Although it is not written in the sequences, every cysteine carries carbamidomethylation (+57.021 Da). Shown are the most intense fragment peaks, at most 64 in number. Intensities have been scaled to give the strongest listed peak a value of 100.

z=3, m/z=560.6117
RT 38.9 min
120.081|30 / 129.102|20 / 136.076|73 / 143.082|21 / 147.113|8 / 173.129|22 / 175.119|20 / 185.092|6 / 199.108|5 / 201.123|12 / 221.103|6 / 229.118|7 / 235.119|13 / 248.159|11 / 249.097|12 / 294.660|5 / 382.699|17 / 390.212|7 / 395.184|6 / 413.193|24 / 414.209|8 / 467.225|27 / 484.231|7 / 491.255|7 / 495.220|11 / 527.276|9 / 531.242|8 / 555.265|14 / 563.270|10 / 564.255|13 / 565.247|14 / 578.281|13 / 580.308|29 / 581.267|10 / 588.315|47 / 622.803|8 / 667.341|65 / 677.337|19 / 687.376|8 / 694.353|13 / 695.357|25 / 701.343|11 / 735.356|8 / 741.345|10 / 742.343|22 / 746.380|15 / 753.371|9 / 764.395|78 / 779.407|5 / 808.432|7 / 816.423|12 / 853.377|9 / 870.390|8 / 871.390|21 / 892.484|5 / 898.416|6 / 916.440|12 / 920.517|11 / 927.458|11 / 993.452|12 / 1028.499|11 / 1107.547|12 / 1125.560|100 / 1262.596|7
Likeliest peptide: AAFQHPTYPSLYER
Assignment confidence: near certain, 99%
Lower-ranked matches: nothing close
PTMs: none | Chemical formula: C78H110N20O22 | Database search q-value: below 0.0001 | From protein: Dicer-like protein 1 (SMACR_00946, A0A8S8ZWR3) | Protein's organism: Sordaria macrospora | Stretches of unproven order: F3-H5, Y12-E13
Annotation: 120.081 (imm(F)); 136.076 (imm(Y)); 143.082 (b2+); 173.129 (SL-CO internal); 175.119 (y1+); 185.092 (PS internal); 199.108 (PT internal); 201.123 (SL internal); 235.119 (HP internal); 382.699 (y6++); 413.193 (FQH internal); 467.225 (y3+); 484.231 (AFQH internal); 527.276 (a5+); 555.265 (b5+); 580.308 (y4+); 622.803 (y10-H2O++); 667.341 (y5+); 735.356 (b7-H2O+); 746.380 (y6-H2O+); 753.371 (b7+); 764.395 (y6+); 898.416 (b8-H2O+); 916.440 (b8+); 927.458 (y7+); 1028.499 (y8+); 1107.547 (y9-H2O+); 1125.560 (y9+)
Further peaks fit a co-eluting peptide: QHVTDLLEYSNETK/3 at m/z 559.61, with 147.113 (y1+); 248.159 (y2+); 578.281 (y5+); 581.267 (b5+); 694.353 (b6+); 741.345 (y6+); 870.390 (y7+)

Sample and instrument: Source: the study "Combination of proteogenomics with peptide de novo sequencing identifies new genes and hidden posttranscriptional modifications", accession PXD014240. The specimen is from Sordaria macrospora. Recorded for this sample: strain: R19027 (wild type); genotype: wild type; genome: PRJNA391581; material: mycelium; time: 7 days; medium: BMM liquid medium; method: trypsin digestion, pH 8. Enzymatic digestion was performed using trypsin.